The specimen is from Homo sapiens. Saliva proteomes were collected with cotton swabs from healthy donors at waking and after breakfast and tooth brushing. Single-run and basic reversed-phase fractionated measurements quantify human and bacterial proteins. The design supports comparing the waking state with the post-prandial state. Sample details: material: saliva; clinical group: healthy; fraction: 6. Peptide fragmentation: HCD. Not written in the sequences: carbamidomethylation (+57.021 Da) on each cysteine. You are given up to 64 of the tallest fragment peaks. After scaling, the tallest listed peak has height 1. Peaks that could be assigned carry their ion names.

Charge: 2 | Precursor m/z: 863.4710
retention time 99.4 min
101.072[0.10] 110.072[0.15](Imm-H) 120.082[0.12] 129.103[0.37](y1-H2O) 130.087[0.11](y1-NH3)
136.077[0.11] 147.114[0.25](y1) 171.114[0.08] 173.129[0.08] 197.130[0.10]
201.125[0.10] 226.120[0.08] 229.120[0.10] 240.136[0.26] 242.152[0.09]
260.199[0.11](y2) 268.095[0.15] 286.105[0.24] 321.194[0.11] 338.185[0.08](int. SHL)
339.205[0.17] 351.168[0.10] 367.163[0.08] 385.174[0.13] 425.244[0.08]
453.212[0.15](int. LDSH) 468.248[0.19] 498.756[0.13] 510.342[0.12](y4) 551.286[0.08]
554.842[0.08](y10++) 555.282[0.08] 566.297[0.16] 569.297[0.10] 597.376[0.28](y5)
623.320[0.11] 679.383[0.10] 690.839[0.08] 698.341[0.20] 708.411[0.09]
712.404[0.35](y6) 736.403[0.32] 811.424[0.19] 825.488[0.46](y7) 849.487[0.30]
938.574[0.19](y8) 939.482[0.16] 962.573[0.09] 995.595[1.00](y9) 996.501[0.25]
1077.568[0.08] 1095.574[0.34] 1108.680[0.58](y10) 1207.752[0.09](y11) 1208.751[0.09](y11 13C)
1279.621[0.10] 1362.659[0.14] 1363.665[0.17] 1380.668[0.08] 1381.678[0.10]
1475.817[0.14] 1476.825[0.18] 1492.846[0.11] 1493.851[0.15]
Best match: [Carbamyl]-VCDTVLGLLDSHLIK
Confidence in the match: high, 99%
Chemical formula: C75H128N20O24S; Explained intensity: 41%; Bonds covered: 10 of 14; Protein's organism: Homo sapiens; Observed mass: 1724.927 Da